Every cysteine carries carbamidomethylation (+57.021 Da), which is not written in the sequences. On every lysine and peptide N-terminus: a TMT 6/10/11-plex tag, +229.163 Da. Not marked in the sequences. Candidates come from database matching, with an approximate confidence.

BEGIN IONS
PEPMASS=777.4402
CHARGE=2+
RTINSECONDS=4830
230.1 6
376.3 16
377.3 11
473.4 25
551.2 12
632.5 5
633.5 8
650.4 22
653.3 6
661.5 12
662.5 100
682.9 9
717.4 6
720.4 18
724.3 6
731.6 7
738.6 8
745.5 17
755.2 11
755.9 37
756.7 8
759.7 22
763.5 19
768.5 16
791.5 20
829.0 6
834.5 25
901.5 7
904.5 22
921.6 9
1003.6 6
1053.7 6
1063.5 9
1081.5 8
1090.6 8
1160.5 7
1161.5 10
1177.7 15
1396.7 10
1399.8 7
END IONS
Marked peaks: {"y1": 376.3, "y2": 473.4, "y3": 633.5, "y4": 720.4, "y5": 791.5, "y6": 904.5, "y7": 1003.6, "y8": 1090.6, "y9": 1177.7, "b1": 377.3, "b3": 551.2, "b4": 650.4, "b5": 763.5, "b6": 834.5, "b7": 921.6, "b8": 1081.5, "b4-H2O": 632.5, "b5-H2O": 745.5, "b8-H2O": 1063.5, "a8": 1053.7, "p-H2O^2": 768.5}
Proposed peptide: FSSVLASCPK
Confidence in the match: 0.99
Other contenders: none in contention
Modified residues: only the fixed ones
Elemental formula: C64[13C]8H118N14[15N]2O19S
Mass error: -2.0 ppm
Bonds covered: 9 of 9
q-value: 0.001
Neutral mass: 1552.866 Da
Peptide ends: one end was not made by the enzyme

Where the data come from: The biological source of the sample is Homo sapiens. The sample: fraction: 2. The digestion used trypsin. Note that the data were acquired on Orbitrap Fusion Lumos with CID fragmentation. Fragments were measured at unit resolution, so match them within 0.5 m/z.